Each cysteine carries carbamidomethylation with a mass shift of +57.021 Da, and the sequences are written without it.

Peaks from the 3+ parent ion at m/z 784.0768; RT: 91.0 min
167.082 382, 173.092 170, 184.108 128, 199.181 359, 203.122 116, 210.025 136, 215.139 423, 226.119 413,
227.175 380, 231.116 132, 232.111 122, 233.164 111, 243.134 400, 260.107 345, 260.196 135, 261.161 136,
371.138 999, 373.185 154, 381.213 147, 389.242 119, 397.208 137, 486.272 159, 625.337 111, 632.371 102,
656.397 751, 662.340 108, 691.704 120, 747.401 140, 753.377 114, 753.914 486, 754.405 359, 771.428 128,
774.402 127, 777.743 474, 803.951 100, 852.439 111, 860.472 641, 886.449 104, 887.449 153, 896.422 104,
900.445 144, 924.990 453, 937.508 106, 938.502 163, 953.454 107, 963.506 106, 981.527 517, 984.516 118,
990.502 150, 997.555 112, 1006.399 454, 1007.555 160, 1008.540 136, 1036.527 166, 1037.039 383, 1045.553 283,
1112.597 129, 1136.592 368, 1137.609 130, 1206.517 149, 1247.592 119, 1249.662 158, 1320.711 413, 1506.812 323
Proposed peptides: {"QMQLENVSVALEFLDRESIK isolated at M+1": 0.90}
Modified residues: none; Formula: C102H169N27O34S; Monoisotopic mass: 2348.2046 Da; Observed mass: 2349.209 Da (M+1 peak); Order not shown by the fragments: Q1-M2, E5-V7, S8-V9, R16-S18, I19-K20
Assigned peaks: 260.196: y(2), 632.371: y(5), 747.401: y(6), 860.472: y(7), 1007.555: y(8), 1136.592: y(9), 1249.662: y(10), 625.337: y(10)^2, 1320.711: y(11), 1506.812: y(13), 753.914: y(13)^2, 924.990: y(16)^2, 981.527: y(17)^2, 1045.553: y(18)^2, 260.107: b(2), 1037.039: y(18)-NH3^2, 371.138: b(3)-NH3, 1036.527: b(18)-H2O^2, 232.111: a(2), 777.743: prec-H2O^3, 215.139: LE-CO internal, 233.164: FL-CO internal, 243.134: LE internal, 261.161: FL internal

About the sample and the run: Biological source: Homo sapiens. The sample: material: lung tissue; clinical group: adjacent non-malignant lung tissue; method: nanoLC-MS/MS, Q Exactive Plus, data-dependent, label-free. The proteins were cleaved with trypsin. MS2 fragmentation method: HCD.